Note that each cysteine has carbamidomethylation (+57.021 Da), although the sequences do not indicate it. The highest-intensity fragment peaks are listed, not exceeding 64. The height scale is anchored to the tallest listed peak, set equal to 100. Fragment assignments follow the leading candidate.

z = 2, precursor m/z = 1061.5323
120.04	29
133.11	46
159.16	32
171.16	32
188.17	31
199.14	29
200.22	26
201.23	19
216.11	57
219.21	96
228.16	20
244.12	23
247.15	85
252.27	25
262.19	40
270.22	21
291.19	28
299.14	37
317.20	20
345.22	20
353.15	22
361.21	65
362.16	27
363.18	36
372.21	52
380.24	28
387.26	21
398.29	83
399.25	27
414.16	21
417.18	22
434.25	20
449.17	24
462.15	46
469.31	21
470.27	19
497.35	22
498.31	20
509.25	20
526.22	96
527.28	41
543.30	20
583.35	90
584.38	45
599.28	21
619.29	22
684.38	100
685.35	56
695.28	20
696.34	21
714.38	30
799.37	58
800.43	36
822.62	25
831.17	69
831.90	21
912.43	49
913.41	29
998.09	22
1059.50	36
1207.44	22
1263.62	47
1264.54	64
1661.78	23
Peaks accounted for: 684.38 (y_7), 219.21 (a_2), 526.22 (y_5), 583.35 (y_6), 247.15 (b_2), 831.17 (y_16^2), 361.21 (b_3), 799.37 (y_8), 685.35 (y_7 13C), 372.21 (y_3), 912.43 (y_9), 1263.62 (y_12), 462.15 (b_4), 584.38 (y_6 13C), 527.28 (y_5 13C), 800.43 (y_8 13C), 1059.50 (y_10), 714.38 (b_7-NH3), 120.04 (imm F), 913.41 (y_9 13C), 696.34 (y_13^2), 434.25 (a_4), 509.25 (y_5-NH3)
Peptide call: VFNTPTAQGFFLDTGPGPQK
How sure: 99%
Calculated mass: 2121.0531 Da
Error: -1.4 ppm
Matched intensity: 51%
Backbone bonds with an ion: 12 of 19
Protein match: Putative virion structural protein 16 (SPN3US_0150, G5DEP3)
Organism: Salmonella phage
Precursor neutral mass: 2121.050 Da
Residues the ladder does not order: V1-F2, P5-A7, G9-F10, P16-G17, P18-K20

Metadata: Sample organism: Salmonella phage SPN3US. Sample conditions: material: cells; medium: M9CA medium with glucose. Enzymatic digestion was performed using trypsin. Source instrument: Orbitrap Fusion Lumos. Expect fragment mass errors of up to 0.5 m/z.